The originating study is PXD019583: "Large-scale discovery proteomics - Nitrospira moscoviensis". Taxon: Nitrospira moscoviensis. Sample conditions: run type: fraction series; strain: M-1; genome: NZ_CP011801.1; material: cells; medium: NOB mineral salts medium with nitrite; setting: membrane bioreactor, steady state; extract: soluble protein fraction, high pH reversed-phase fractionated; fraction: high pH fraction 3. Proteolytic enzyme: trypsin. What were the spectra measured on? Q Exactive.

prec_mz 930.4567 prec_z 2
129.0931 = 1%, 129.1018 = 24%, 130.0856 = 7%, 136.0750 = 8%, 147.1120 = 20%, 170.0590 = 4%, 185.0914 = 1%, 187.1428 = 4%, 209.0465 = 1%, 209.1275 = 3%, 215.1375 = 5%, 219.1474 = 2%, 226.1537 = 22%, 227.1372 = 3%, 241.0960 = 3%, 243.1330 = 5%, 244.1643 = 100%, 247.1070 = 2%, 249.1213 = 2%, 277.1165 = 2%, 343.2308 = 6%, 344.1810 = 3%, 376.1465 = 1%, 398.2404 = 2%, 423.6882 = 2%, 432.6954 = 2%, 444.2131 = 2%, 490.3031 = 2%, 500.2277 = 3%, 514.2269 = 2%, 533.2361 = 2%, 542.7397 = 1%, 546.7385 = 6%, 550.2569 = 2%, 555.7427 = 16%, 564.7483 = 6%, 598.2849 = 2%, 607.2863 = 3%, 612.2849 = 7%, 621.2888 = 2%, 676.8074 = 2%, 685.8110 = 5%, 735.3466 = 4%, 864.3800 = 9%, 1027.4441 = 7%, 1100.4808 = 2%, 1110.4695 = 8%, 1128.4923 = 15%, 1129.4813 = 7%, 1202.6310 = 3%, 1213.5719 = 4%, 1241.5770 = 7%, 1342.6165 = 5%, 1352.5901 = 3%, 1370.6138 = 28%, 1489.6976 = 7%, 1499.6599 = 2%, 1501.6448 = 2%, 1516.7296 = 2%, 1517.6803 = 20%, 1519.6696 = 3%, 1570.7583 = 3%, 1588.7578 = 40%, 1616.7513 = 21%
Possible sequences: {"ETYRGQEYTIEFVPK": "confident, 99%"}
Error: -6.1 ppm
Matched intensity: 89%
Protein match: Nitrogen regulatory protein PII (glnB, A0A0K2G9Q0)
Species: Nitrospira moscoviensis
Order not fixed by the main ion series: E1-R4
Ion assignments: 147.1120: y1, 244.1643: y2, 343.2308: y3, 490.3031: y4, 550.2569: b4, 607.2863: b5, 735.3466: b6, 864.3800: b7, 432.6954: b7²⁺, 1027.4441: b8, 514.2269: b8²⁺, 1128.4923: b9, 564.7483: b9²⁺, 1241.5770: b10, 621.2888: b10²⁺, 1370.6138: b11, 685.8110: b11²⁺, 1517.6803: b12, 1616.7513: b13, 129.1018: y1-H2O, 130.0856: y1-NH3, 226.1537: y2-H2O, 227.1372: y2-NH3, 376.1465: b3-H2O, 533.2361: b4-NH3, 423.6882: b7-H2O²⁺, 1110.4695: b9-H2O, 555.7427: b9-H2O²⁺, 612.2849: b10-H2O²⁺, 1352.5901: b11-H2O, 676.8074: b11-H2O²⁺, 1499.6599: b12-H2O, 1213.5719: a10, 1342.6165: a11, 1489.6976: a12, 1588.7578: a13, 187.1428: TI-CO internal, 215.1375: TI internal, 243.1330: IE internal, 249.1213: EF-CO internal, 277.1165: EF internal, 344.1810: TIE internal, 136.0750: imm. Y